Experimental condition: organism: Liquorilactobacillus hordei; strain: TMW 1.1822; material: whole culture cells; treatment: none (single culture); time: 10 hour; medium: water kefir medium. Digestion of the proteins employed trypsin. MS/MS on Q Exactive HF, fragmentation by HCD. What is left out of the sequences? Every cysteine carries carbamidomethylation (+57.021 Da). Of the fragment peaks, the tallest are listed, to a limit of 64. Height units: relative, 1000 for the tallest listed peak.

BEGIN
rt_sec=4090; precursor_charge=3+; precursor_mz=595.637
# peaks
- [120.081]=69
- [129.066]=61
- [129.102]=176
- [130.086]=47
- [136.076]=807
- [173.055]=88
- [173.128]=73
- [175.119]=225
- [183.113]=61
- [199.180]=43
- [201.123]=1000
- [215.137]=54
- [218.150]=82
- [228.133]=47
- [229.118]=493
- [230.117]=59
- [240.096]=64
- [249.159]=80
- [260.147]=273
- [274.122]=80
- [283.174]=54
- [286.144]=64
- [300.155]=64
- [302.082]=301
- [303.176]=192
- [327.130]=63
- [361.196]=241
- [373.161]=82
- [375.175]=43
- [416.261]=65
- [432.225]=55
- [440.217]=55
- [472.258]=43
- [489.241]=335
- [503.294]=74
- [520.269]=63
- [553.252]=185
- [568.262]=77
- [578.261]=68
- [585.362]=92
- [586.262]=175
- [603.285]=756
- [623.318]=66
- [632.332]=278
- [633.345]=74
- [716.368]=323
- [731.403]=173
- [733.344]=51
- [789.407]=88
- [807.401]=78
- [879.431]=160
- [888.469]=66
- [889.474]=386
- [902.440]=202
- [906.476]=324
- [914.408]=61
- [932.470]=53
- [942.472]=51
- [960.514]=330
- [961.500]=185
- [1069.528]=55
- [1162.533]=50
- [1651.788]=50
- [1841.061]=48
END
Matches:
1. VTMKYPSVYLNGEGAR - 99%
Formula: C79H125N21O24S; Matched intensity: 48%; Bonds covered: 10 of 15; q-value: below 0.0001; Protein's organism: Liquorilactobacillus hordei; Observed mass: 1783.889 Da; Residues whose order the peaks leave open: V1-T2, M3-Y5, P6-S7, G14-A15
Interpreted peaks:
129.066  int GA
136.076  imm. Y
173.128  a2
175.119  y1
183.113  b2-H2O
201.123  b2
228.133  int LN
303.176  y3
432.225  y4
440.217  y8++
489.241  y5
586.262  y6-NH3
603.285  y6
623.318  b5
716.368  y7
807.401  b7
879.431  y8
888.469  b8-H2O
906.476  b8
1069.528  b9
Probably co-isolated: DIAGTVESIQR (2+, m/z 594.81): b2 229.118, b3 300.155, y3 416.261, y4 503.294, y5 632.332, y6 731.403, y8 889.474, y9 960.514